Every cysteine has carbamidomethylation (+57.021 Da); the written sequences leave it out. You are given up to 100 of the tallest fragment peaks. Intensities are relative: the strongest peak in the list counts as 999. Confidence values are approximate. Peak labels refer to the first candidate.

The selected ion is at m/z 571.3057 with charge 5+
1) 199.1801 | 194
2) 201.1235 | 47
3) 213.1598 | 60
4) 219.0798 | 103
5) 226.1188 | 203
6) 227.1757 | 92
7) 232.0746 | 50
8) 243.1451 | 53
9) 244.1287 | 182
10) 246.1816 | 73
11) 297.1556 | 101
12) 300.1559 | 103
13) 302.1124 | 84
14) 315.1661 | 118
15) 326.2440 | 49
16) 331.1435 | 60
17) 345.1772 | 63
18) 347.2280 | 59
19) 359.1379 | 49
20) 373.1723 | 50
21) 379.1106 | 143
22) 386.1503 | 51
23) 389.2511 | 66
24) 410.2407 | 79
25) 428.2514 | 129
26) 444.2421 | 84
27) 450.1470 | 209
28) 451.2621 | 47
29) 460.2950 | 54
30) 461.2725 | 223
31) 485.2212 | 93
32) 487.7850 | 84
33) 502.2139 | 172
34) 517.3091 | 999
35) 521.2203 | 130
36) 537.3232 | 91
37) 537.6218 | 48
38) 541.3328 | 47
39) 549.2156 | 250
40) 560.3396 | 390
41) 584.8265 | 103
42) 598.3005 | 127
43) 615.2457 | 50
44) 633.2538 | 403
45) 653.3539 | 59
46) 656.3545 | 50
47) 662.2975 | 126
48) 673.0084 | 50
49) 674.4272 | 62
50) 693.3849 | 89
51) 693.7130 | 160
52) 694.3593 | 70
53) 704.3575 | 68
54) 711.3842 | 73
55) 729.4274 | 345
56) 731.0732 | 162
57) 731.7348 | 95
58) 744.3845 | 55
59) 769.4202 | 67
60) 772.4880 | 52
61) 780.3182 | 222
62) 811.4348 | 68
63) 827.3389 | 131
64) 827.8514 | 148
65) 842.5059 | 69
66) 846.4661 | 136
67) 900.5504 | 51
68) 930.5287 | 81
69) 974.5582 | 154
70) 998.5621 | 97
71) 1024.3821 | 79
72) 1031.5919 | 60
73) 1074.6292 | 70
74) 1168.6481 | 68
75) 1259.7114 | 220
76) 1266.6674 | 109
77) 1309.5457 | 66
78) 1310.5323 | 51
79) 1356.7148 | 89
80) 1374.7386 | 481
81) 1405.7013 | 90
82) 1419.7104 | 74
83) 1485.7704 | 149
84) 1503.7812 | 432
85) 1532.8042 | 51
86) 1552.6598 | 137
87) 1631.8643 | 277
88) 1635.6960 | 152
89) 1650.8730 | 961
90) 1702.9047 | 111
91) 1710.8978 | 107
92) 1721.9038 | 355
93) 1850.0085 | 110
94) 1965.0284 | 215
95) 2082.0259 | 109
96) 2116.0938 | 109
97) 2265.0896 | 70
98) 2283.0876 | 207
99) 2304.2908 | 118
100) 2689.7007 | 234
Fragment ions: 246.1816 -> y2+ +VK | 347.2280 -> y3+ +T | 461.2725 -> y4+ +N | 560.3396 -> y5+ +V | 772.4880 -> y7+ +VL | 900.5504 -> y8+ +Q | 1031.5919 -> y9+ +M | 1168.6481 -> y10+ +H | 584.8265 -> y10++ | 653.3539 -> y11++ +H | 1650.8730 -> y14+ +PTF | 1721.9038 -> y15+ +A | 1850.0085 -> y16+ +K | 1965.0284 -> y17+ +D | 693.3849 -> y18+++ +L | 731.0732 -> y19+++ +L | 2304.2908 -> y20+ +L | 219.0798 -> b2+ +M[Oxidation]A | 379.1106 -> b3+ +C | 450.1470 -> b4+ +A | 549.2156 -> b5+ +V | 662.2975 -> b6+ +L | 444.2421 -> y4-NH3+ | 386.1503 -> b4-CH4SO+ | 598.3005 -> b6-CH4SO+ | 711.3842 -> b7-CH4SO+ | 2116.0938 -> b19-CH4SO+ | 521.2203 -> a5+ | 315.1661 -> int DKA | 326.2440 -> int VLL | 331.1435 -> int CAV | 428.2514 -> int LDKA | 693.7130 -> y18+++ isotope
Best match: M[Oxidation]ACAVLLLDKAPTFHHMQVLVNTVK
Probability: 0.99
Elemental formula: C127H210N34O34S3
Mass error: +0.4 ppm
Intensity explained: 36%
Backbone bonds with an ion: 19 of 24
Protein: Vitellogenin (NEMVEDRAFT_v1g205229, A7S177)

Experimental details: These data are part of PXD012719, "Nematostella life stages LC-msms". Source species: Nematostella vectensis. The protein sample was treated with trypsin for digestion. Instrument for these spectra: Q Exactive. Where isotope peaks gave a fragment's charge, it was converted to its singly charged m/z.